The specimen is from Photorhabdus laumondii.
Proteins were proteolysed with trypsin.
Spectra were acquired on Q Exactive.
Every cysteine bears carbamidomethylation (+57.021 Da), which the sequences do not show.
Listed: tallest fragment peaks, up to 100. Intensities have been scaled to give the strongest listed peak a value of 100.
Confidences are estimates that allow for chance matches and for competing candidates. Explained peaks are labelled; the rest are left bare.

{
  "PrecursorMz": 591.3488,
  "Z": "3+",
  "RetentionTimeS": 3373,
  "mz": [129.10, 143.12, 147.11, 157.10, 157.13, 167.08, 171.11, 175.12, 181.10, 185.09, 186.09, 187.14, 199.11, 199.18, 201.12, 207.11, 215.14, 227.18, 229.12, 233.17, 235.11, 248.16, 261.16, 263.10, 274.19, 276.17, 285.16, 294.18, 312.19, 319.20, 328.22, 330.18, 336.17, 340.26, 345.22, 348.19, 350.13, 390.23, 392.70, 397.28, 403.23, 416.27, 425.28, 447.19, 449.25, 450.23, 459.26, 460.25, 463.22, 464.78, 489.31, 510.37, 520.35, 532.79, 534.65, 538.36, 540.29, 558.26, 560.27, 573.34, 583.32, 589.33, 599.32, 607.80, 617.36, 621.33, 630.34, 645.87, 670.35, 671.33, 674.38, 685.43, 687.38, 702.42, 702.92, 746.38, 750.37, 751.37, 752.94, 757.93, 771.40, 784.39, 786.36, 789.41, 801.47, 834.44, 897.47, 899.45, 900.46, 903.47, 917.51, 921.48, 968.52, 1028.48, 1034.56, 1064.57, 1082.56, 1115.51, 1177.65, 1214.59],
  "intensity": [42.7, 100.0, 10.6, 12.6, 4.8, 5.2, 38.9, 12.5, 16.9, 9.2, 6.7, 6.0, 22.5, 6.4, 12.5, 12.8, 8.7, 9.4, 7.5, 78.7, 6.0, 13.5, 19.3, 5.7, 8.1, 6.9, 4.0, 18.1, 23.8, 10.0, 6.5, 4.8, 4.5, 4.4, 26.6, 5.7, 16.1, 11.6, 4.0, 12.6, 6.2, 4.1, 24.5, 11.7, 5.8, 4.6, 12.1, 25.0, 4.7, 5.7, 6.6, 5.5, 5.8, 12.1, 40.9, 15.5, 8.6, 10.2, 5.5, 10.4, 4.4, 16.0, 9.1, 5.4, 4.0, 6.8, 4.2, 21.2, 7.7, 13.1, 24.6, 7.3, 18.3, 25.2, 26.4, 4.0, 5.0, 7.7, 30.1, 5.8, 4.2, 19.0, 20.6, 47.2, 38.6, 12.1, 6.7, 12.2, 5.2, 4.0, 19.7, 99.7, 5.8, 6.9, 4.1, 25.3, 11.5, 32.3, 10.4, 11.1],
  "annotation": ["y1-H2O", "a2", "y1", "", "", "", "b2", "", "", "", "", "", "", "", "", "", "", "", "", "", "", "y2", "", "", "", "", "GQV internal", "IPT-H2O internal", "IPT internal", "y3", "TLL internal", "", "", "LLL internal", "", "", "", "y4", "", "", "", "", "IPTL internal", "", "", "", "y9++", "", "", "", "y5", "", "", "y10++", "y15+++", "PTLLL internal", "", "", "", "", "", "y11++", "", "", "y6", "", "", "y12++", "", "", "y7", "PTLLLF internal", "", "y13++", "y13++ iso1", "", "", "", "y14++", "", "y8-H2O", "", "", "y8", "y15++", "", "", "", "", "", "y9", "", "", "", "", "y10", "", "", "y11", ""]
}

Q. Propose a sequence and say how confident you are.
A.
- GIPTLLLFKDGQVAATK	99%